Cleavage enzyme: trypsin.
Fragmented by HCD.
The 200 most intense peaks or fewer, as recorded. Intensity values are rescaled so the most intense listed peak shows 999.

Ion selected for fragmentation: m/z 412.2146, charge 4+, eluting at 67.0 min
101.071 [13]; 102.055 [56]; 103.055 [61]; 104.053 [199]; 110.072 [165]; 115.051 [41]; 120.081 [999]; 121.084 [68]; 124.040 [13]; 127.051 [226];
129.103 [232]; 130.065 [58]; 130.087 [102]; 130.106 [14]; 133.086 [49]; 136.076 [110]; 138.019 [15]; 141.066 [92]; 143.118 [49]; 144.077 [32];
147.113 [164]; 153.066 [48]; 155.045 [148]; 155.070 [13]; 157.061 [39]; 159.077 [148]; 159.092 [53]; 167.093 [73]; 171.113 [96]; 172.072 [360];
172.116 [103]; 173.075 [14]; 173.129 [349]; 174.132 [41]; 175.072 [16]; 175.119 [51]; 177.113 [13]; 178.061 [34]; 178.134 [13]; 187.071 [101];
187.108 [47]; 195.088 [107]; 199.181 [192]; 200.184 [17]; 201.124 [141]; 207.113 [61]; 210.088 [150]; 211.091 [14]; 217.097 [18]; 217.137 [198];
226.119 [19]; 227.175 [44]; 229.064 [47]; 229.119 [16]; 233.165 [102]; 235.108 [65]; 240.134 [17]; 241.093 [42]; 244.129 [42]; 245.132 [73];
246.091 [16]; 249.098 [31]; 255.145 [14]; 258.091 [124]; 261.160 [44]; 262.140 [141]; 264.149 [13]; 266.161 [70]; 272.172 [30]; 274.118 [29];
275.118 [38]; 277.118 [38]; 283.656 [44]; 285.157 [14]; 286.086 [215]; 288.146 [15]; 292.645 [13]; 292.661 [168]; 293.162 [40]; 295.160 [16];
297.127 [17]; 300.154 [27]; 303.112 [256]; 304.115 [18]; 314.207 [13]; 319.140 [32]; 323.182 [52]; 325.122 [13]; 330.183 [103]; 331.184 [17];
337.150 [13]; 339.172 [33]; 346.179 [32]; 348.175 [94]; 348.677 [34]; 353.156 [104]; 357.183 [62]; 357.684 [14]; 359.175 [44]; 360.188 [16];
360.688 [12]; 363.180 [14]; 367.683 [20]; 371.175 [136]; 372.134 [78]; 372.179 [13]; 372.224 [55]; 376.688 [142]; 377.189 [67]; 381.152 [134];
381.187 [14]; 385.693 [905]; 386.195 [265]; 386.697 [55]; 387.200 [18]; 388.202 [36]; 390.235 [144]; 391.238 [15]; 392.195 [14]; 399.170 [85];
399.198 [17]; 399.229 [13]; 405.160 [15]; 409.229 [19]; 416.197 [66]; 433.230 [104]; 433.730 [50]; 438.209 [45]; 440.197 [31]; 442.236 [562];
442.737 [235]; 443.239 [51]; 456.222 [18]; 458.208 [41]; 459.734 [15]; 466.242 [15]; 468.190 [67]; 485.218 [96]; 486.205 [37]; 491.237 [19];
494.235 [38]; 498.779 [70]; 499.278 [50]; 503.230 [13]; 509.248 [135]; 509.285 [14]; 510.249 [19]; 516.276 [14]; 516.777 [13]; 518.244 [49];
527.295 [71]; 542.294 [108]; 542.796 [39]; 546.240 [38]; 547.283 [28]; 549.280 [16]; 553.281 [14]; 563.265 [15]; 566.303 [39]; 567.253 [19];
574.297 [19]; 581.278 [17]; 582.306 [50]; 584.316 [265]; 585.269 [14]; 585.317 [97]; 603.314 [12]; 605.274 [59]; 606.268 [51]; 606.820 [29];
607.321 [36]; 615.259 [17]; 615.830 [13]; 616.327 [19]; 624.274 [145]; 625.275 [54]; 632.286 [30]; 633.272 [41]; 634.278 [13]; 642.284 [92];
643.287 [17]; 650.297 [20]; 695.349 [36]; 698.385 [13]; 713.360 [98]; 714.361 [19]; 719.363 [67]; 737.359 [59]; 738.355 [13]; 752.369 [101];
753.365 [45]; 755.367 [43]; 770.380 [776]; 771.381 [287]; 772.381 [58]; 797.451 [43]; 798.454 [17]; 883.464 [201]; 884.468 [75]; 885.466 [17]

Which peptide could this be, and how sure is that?
GNMLFSLIGEGHKDK, 0.99

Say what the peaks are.
147.113: y1 +K, 262.140: y2 +D, 390.235: y3 +K, 527.295: y4 +H, 264.149: y4++, 584.316: y5 +G, 292.661: y5++, 713.360: y6 +E, 357.183: y6++, 770.380: y7 +G, 385.693: y7++, 883.464: y8 +I, 442.236: y8++, 295.160: y8+++, 498.779: y9++ +L, 542.294: y10++ +S, 615.830: y11++ +F, 172.072: b2 +GN, 303.112: b3 +M, 416.197: b4 +L, 563.265: b5 +F, 650.297: b6 +S, 129.103: y1-H2O, 130.087: y1-NH3, 244.129: y2-H2O, 372.224: y3-H2O, 187.108: y3-NH3++, 509.285: y4-H2O, 255.145: y4-H2O++, 566.303: y5-H2O, 283.656: y5-H2O++, 695.349: y6-H2O, 348.175: y6-H2O++, 752.369: y7-H2O, 376.688: y7-H2O++, 433.230: y8-H2O++, 606.820: y11-H2O++, 155.045: b2-NH3, 286.086: b3-NH3, 399.170: b4-NH3, 546.240: b5-NH3, 632.286: b6-H2O, 633.272: b6-NH3, 144.077: a2, 275.118: a3, 388.202: a4, 143.118: IG-CO internal, 159.077: GE-CO internal, 167.093: GH-CO internal, 171.113: IG internal, 173.129: SL-CO internal, 187.071: GE internal, 195.088: GH internal, 199.181: LI-CO internal, 201.124: SL internal, 207.113: FS-CO internal, 217.097: FS-H2O internal, 217.137: ML-CO internal, 227.175: LI internal, 233.165: LF-CO internal, 235.108: FS internal, 245.132: ML internal, 246.091: NM internal, 261.160: LF internal, 266.161: HK internal, 300.154: IGE internal, 314.207: SLI internal, 323.182: GHK internal, 359.175: NML internal, 381.152: GEGH internal, 381.187: HKD internal, 438.209: GHKD internal, 102.055: Imm-E, 104.053: Imm-M, 110.072: Imm-H, 120.081: Imm-F, 121.084: Imm-F isotope, 130.106: y1-H2O isotope, 173.075: b2 isotope, 174.132: SL-CO internal isotope, 200.184: LI-CO internal isotope, 293.162: y5++ isotope, 304.115: b3 isotope, 348.677: y6-H2O++ isotope, 357.684: y6++ isotope, 377.189: y7-H2O++ isotope, 386.195: y7++ isotope, 386.697: y7++ 2nd isotope, 387.200: y7++ 3rd isotope, 391.238: y3 isotope, 433.730: y8-H2O++ isotope, 442.737: y8++ isotope, 443.239: y8++ 2nd isotope, 499.278: y9++ isotope, 542.796: y10++ isotope, 585.317: y5 isotope, 607.321: y11-H2O++ isotope, 634.278: b6-NH3 isotope, 714.361: y6 isotope, 771.381: y7 isotope, 772.381: y7 2nd isotope, 884.468: y8 isotope, 885.466: y8 2nd isotope

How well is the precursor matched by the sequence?
The deviation from the calculated m/z of 412.2146 is 0.0 ppm.

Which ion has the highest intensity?
The peak at m/z 120.081 is assigned to Imm-F, which represents the immonium ion of phenylalanine.

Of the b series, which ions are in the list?
b2, b3, b4, b5 and b6.